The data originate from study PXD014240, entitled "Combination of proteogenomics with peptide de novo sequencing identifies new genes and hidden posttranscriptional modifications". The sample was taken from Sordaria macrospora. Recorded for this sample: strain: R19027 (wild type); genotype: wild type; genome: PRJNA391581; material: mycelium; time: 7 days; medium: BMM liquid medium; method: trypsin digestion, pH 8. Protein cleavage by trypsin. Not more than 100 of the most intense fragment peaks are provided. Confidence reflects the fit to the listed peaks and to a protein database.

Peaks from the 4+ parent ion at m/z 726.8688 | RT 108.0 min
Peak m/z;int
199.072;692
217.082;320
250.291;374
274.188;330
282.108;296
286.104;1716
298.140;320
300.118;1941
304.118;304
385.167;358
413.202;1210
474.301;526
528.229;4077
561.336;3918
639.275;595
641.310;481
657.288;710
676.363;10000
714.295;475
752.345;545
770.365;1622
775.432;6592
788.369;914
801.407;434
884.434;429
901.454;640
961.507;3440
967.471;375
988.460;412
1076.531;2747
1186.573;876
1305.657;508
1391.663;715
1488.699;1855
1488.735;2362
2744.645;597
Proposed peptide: QDTAATSLLSESVLPSDLDWVDSSLVR
Est. probability: 90%
Elemental formula: C125H202N32O47
Precursor mass error: +2.1 ppm
Matched intensity: 83%
Bonds covered: 12 of 26
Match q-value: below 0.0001
Protein: FAD dependent oxidoreductase domain-containing protein (SMACR_06593, A0A8S8ZTL9)
Species: Sordaria macrospora
Order not shown by the fragments: Q1-L8, S10-V13, S16-L18, S24-L25, V26-R27
Fragment matches: 199.072 is internal DT-H2O, 217.082 is internal DT, 274.188 is y2, 282.108 is internal PSD-H2O, 300.118 is internal PSD, 413.202 is internal LPSD, 474.301 is y4, 528.229 is internal PSDLD, 561.336 is y5, 657.288 is b7-H2O, 676.363 is y6, 770.365 is b8-H2O, 775.432 is y7, 788.369 is b8, 801.407 is y14^2+, 884.434 is b9-NH3, 901.454 is b9, 961.507 is y8, 1076.531 is y9, 1186.573 is b12-H2O, 1391.663 is y12, 1488.735 is y13